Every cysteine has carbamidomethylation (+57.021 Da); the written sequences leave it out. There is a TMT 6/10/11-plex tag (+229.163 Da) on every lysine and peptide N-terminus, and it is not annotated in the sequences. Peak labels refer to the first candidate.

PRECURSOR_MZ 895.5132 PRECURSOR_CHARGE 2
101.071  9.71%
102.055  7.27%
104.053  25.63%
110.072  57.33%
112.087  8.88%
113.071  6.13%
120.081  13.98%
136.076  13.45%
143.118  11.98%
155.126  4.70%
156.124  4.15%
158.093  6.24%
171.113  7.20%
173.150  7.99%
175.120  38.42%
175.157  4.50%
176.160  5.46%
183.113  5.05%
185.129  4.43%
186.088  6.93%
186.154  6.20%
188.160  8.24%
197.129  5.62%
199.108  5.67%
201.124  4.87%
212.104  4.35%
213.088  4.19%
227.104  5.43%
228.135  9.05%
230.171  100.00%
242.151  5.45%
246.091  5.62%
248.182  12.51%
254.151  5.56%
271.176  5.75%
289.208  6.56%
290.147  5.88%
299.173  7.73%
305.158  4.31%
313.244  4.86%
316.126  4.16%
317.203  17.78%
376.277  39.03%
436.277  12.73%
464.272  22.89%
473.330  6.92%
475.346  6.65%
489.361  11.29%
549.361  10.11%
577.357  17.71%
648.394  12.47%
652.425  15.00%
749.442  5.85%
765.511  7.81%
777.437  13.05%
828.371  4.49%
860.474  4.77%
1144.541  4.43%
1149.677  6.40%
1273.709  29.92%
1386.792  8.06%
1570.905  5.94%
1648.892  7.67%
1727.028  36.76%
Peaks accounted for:
ion	m/z
immonium E	102.06
immonium M	104.05
immonium F	120.08
immonium Y	136.08
cleaved tag	230.17
a1	289.21
b1	317.20
y1	376.28
a2	436.28
b2	464.27
y2	489.36
a3	549.36
b3	577.36
b4	648.39
y3	652.43
a5	749.44
y4	765.51
b5	777.44
b6-CH4SO	860.47
y8-CH4SO	1149.68
Top hit: SFIAEM[+15.9949]TIYIK (confidence 99%)
PTMs: oxidation on M6
Elemental formula: C78[13C]8H138N14[15N]2O22S
Calculated mass: 1789.0101 Da
Mass error: +1.0 ppm
Share of listed intensity explained: 47%
Bonds covered: 9 of 10
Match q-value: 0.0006
From protein: ATP-dependent RNA helicase A (DHX9, Q08211)
Protein's organism: Homo sapiens
Order not shown by the fragments: M6-T7

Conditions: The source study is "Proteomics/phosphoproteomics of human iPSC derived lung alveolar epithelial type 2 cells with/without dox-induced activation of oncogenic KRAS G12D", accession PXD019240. Organism(s): Homo sapiens. The sample: strain: iPSC line with NKX2-1 GFP and SFTPC tdTomato reporters; material: iPSC-derived alveolar epithelial type 2 cells; genotype: doxycycline-inducible KRAS G12D in AAVS1; extract: whole proteome; tmt mix: doxycycline vs vehicle. Cleaved with trypsin. The mass spectrometer was Q Exactive HF-X. Peaks come from MaxQuant's processed lists, in which most multiply charged fragments are given as 1+.